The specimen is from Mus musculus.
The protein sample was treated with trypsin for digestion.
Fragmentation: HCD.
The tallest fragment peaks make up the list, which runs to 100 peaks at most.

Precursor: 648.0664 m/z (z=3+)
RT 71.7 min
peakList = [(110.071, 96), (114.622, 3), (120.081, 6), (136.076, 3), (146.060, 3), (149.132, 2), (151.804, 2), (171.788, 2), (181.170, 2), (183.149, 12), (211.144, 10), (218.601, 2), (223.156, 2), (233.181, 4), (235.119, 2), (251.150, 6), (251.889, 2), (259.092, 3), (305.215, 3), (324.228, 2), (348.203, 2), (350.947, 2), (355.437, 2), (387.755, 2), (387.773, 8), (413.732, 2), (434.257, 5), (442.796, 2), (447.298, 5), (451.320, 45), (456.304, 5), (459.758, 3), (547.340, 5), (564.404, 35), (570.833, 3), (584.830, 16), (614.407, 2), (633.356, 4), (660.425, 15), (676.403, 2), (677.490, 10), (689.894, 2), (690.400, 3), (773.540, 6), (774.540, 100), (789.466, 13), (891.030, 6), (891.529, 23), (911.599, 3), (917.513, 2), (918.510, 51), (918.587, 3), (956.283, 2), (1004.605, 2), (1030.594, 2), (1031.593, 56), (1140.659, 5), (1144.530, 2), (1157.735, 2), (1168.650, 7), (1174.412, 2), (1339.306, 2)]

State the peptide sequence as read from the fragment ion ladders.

Precursor m/z 648.0664 at 3+ works out to 1941.177 Da neutral mass.

y ladder as read from the C-terminus, with water plus a proton (19.018) as the base:
y1 451.320: +432.302 = K(+304.21)
y2 564.404: +113.084 = L/I
y3 677.490: +113.086 = L/I
y4 774.540: +97.050 = P
y5 911.599: +137.059 = H
Between the last y ion and the whole peptide (MH+): 1030.59 = a stretch of undetermined residues

b ions read from the N-terminal end; the starting point is a proton (1.007):
b1 434.257: +433.250 = E with the terminal +304.21
b2 547.340: +113.083 = L/I
b3 660.425: +113.085 = L/I
b4 789.466: +129.041 = E
b5 918.510: +129.044 = E
b6 1031.593: +113.083 = L/I
b7 1168.650: +137.057 = H

The peptide matched here is (+304.21)-ELIEELHPIIK(+304.21); its mass is calculated as 1941.180 Da. Telling L from I takes more than these masses.

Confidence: 99%
Fragment matches: 451.320 [y1+], 564.404 [y2+], 677.490 [y3+], 774.540 [y4+], 387.773 [y4++], 911.599 [y5+], 456.304 [y5++], 434.257 [b1+], 547.340 [b2+], 660.425 [b3+], 789.466 [b4+], 918.510 [b5+], 1031.593 [b6+], 1168.650 [b7+], 584.830 [b7++], 633.356 [b8++], 689.894 [b9++], 1140.659 [a7+], 183.149 [internal PI-CO], 211.144 [internal PI], 223.156 [internal LH-CO], 235.119 [internal HP], 251.150 [internal LH], 259.092 [internal EE], 324.228 [internal PII], 348.203 [internal LHP], 110.071 [imm(H)], 305.215 [cleaved tag], 690.400 [b9++ M+1]